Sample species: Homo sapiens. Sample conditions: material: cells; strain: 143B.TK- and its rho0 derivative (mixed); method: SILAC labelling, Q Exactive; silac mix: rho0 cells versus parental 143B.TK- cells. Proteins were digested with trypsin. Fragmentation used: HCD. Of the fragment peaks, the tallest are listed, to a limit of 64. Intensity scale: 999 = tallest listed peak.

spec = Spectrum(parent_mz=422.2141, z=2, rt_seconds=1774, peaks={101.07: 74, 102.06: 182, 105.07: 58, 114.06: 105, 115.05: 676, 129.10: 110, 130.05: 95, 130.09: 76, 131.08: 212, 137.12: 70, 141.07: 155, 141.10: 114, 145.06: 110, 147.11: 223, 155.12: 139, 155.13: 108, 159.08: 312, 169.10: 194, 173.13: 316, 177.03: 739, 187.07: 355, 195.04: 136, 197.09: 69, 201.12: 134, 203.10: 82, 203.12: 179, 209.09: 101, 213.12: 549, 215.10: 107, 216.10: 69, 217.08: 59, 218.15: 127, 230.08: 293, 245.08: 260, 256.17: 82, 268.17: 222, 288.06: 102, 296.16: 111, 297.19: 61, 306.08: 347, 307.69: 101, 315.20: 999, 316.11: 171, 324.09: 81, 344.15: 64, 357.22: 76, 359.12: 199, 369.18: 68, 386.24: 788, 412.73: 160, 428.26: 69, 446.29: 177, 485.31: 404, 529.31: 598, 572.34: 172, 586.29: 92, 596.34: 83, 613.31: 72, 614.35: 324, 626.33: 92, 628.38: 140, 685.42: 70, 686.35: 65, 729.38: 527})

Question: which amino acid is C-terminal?
That is lysine (K).

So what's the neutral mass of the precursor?
842.414 Da, which is the difference m/z − 1.00728 multiplied by 2.

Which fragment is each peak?
y_1 (147.11), y_2 (218.15), y_3 (315.20), y_4 (386.24), y_5 (485.31), y_6 (614.35), y_7 (729.38), b_1 (115.05), b_2 (230.08), b_3 (359.12), y_1-H2O (129.10), y_1-NH3 (130.09), y_2-NH3 (201.12), y_3-H2O (297.19), y_6-H2O (596.34), int. VAP (268.17), int. DEV (344.15), imm(E) (102.06)

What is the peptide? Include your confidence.
[Carbamyl]-ADEVAPAK (0.99)

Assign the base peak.
For m/z 315.20, the assignment is y_3: the last 3 residues (PAK), charge 1+.

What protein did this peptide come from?
ATP-citrate synthase (ACLY, P53396), residues 461 to 468.

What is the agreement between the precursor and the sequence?
Theory gives m/z 422.2140; the error is then +0.3 ppm.